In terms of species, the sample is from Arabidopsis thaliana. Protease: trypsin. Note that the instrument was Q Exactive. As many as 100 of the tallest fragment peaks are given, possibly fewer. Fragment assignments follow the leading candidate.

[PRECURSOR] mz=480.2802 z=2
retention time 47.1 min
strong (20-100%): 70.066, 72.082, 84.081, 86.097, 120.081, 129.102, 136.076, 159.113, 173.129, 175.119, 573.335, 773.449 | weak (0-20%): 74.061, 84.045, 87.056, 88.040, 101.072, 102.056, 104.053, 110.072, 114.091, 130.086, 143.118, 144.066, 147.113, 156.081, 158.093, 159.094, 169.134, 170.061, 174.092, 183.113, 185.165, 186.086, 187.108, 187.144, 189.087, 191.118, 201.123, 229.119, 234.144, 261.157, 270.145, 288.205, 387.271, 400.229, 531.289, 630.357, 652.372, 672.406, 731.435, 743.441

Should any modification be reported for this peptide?
Nope.

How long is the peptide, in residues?
Residue count: 9.

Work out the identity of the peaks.
86.097 immonium L/I, 159.113 a2, 72.082 immonium V, 175.119 y1, 573.335 y5, 173.129 internal VT-CO, 773.449 y7, 187.108 b2, 158.093 y1-NH3, 201.123 internal VT, 672.406 y6, 74.061 immonium T, 84.045 immonium E-H2O, 270.145 b3-H2O, 102.056 immonium E, 387.271 y3, 183.113 internal VT-H2O

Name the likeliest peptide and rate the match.
  SVTVGELVR, probability 0.99

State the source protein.
Uncharacterized protein (AXX17_At2g15340, A0A178VVV6), residues 108 to 116; number of other genes with the same peptide: 2.

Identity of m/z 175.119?
m/z: 175.119 | Ion: y1 | Description: the last residue (R), charge 1+

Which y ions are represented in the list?
y1, y3, y5, y6 and y7.